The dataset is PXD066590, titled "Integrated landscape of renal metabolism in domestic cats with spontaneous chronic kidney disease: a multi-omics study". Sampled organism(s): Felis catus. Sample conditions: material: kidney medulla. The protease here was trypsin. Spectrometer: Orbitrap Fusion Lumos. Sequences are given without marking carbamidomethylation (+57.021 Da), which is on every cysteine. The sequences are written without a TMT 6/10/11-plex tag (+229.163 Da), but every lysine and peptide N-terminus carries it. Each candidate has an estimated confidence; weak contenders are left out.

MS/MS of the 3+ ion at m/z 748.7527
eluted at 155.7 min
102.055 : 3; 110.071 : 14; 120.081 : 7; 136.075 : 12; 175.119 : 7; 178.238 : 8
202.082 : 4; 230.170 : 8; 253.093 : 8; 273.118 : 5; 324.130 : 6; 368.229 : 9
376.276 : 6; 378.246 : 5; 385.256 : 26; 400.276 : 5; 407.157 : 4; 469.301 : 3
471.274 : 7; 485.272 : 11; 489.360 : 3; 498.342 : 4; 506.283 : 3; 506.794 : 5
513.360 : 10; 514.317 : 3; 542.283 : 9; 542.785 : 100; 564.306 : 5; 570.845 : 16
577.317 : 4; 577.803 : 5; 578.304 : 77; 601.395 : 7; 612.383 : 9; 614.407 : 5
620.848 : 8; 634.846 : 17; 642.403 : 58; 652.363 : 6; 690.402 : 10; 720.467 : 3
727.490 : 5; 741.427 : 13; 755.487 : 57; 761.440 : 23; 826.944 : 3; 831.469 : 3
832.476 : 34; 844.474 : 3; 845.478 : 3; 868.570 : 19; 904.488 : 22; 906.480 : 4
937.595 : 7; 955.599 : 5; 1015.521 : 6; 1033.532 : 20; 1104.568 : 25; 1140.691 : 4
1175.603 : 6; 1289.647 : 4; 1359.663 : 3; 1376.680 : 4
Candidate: GLIEIISNAAEYENIPIR
Conf.: very strong, 99%
Mods: only the fixed ones | Calculated mass: 2243.2364 Da | Precursor error: -0.1 ppm | Intensity explained: 47% | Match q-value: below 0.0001 | Protein: U5 small nuclear ribonucleoprotein 200 kDa helicase (SNRNP200, A0ABI7YFE0) | Location: 1844-1861 | Species: Felis catus | Neutral mass: 2243.236 Da | Residues whose order the peaks leave open: G1-L2, P16-I17
Fragment matches: 102.055 [immonium E], 136.075 [immonium Y], 175.119 [y1+], 202.082 [internal SN], 230.170 [cleaved tag], 273.118 [internal SNA], 368.229 [y3-NH3+], 385.256 [y3+], 400.276 [b2+], 407.157 [internal YEN], 469.301 [internal LIEI], 498.342 [y4+], 513.360 [b3+], 612.383 [y5+], 614.407 [a4+], 642.403 [b4+], 727.490 [a5+], 741.427 [y6+], 755.487 [b5+], 868.570 [b6+], 904.488 [y7+], 937.595 [b7-H2O+], 955.599 [b7+], 1015.521 [y8-H2O+], 1033.532 [y8+], 1104.568 [y9+], 1140.691 [b9+], 1175.603 [y10+], 1289.647 [y11+], 1359.663 [y12-NH3+], 1376.680 [y12+]